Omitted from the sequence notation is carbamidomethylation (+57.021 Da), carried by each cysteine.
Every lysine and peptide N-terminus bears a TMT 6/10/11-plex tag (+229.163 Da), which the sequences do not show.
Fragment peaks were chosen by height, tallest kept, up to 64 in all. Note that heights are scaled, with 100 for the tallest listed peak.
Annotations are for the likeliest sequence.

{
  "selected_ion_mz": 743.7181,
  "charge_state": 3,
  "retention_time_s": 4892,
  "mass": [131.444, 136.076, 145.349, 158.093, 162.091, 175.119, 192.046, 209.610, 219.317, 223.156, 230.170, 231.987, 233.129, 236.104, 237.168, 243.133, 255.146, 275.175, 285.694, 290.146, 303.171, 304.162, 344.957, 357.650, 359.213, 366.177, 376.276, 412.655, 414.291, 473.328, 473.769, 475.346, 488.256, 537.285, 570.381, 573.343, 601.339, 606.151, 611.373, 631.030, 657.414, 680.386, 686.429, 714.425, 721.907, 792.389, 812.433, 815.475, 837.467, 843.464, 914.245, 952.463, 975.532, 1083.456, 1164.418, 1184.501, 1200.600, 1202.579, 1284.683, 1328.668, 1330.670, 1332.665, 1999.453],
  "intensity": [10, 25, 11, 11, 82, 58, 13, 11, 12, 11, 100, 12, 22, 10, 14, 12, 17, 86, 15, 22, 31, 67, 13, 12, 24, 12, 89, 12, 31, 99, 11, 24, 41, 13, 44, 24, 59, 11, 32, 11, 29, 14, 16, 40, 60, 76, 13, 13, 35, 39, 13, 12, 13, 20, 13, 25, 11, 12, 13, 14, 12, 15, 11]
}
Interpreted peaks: 230.170 intact tag | 237.168 y2 2+ | 285.694 y3 2+ | 359.213 b1 | 376.276 y1 | 473.328 y2 | 488.256 b2 | 570.381 y3 | 573.343 a3 | 601.339 b3 | 657.414 y4 | 686.429 a4 | 714.425 b4 | 815.475 a5 | 843.464 b5
Top candidate: EELLENEDEQNSPPK
Probability: 0.99
Chemical formula: C89[13C]8H155N21[15N]2O36; Mass error: +5.0 ppm; Bonds covered: 9 of 14; Species: Mus musculus; Measured neutral mass: 2228.132 Da; Residues whose order the peaks leave open: N6-N11

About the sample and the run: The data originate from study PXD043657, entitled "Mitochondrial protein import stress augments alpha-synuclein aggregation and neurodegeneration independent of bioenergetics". Organism(s): Mus musculus. Sample details: material: spinal cord, Triton X-100 insoluble fraction; extract: 0.5% Triton X-100 insoluble fraction. Proteins were cut into peptides with trypsin. Instrument | Orbitrap Fusion Lumos.